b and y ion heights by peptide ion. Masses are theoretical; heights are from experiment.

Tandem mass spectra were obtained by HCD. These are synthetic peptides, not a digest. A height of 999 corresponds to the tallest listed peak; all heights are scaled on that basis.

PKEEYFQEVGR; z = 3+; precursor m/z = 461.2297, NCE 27
1051.473, 30 = b8; 922.430, 40 = b7; 794.372, 160 = b6; 735.378, 70 = y6; 647.304, 210 = b5
642.815, 50 = y10++; 588.310, 639 = y5; 526.240, 40 = b8++; 484.240, 80 = b4; 461.719, 70 = b7++
460.251, 999 = y4; 397.690, 80 = b6++; 368.193, 50 = y6++; 355.198, 50 = b3; 331.209, 509 = y3
324.155, 70 = b5++; 294.659, 40 = y5++; 232.140, 300 = y2; 226.155, 80 = b2; 175.119, 60 = y1
166.108, 20 = y3++

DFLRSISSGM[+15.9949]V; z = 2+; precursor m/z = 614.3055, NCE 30
1110.525, 300 = b10; 965.508, 90 = y9; 963.489, 999 = b9; 906.468, 230 = b8; 852.424, 90 = y8
819.436, 330 = b7; 732.404, 529 = b6; 696.323, 10 = y7; 619.320, 90 = b5; 609.291, 10 = y6
555.766, 60 = b10++; 532.288, 120 = b4; 496.207, 140 = y5; 482.248, 130 = b9++; 410.222, 30 = b7++
409.175, 100 = y4; 376.187, 20 = b3; 366.706, 10 = b6++; 322.143, 150 = y3; 265.122, 320 = y2
263.103, 170 = b2; 118.086, 110 = y1

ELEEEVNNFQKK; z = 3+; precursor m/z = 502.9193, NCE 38
1135.574, 30 = y9; 1006.532, 150 = y8; 877.489, 340 = y7; 778.421, 999 = y6; 664.378, 490 = y5
632.812, 80 = y10++; 550.335, 440 = y4; 503.769, 200 = y8++; 501.219, 30 = b4; 439.248, 360 = y7++
403.266, 280 = y3; 389.714, 350 = y6++; 372.177, 50 = b3; 332.692, 70 = y5++; 275.671, 20 = y4++
275.208, 609 = y2; 243.134, 230 = b2; 147.113, 450 = y1

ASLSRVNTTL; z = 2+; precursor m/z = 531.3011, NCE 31
990.558, 180 = y9; 930.500, 509 = b9; 903.526, 719 = y8; 829.453, 939 = b8; 790.442, 999 = y7
728.405, 889 = b7; 703.410, 180 = y6; 614.362, 260 = b6; 515.294, 280 = b5; 452.267, 60 = y8++
448.240, 160 = y4; 415.230, 150 = b8++; 364.706, 120 = b7++; 334.197, 80 = y3; 272.160, 110 = b3
233.150, 679 = y2; 159.076, 569 = b2; 132.102, 549 = y1

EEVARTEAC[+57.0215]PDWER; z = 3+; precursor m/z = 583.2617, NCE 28
1046.457, 30 = b9; 933.388, 40 = y7; 886.427, 60 = b8; 862.351, 70 = y6; 815.389, 20 = b7
809.868, 60 = y13++; 745.346, 360 = y12++; 702.321, 999 = y5; 695.812, 220 = y11++; 660.294, 40 = y10++
605.268, 110 = y4; 490.241, 200 = y3; 431.679, 80 = y6++; 351.664, 370 = y5++; 304.162, 30 = y2
259.092, 80 = b2; 175.119, 70 = y1

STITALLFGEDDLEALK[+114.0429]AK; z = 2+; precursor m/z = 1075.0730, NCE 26
1931.996, 20 = b17; 1847.975, 20 = y16; 1746.927, 40 = y15; 1689.858, 20 = b16; 1675.890, 120 = y14
1576.774, 30 = b15; 1562.806, 390 = y13; 1505.737, 30 = b14; 1449.722, 839 = y12; 1376.694, 20 = b13
1302.654, 999 = y11; 1263.610, 30 = b12; 1245.632, 160 = y10; 1116.589, 170 = y9; 1033.556, 20 = b10
1001.563, 90 = y8; 981.033, 40 = y17++; 924.491, 120 = y16++; 904.514, 50 = b9; 886.536, 90 = y7
873.967, 40 = y15++; 847.492, 140 = b8; 838.449, 50 = y14++; 781.907, 40 = y13++; 773.452, 70 = y6
725.365, 20 = y12++; 700.424, 220 = b7; 644.409, 120 = y5; 587.340, 340 = b6; 573.372, 80 = y4
474.256, 160 = b5; 460.288, 190 = y3; 403.219, 50 = b4; 302.171, 10 = b3; 218.150, 110 = y2
147.113, 20 = y1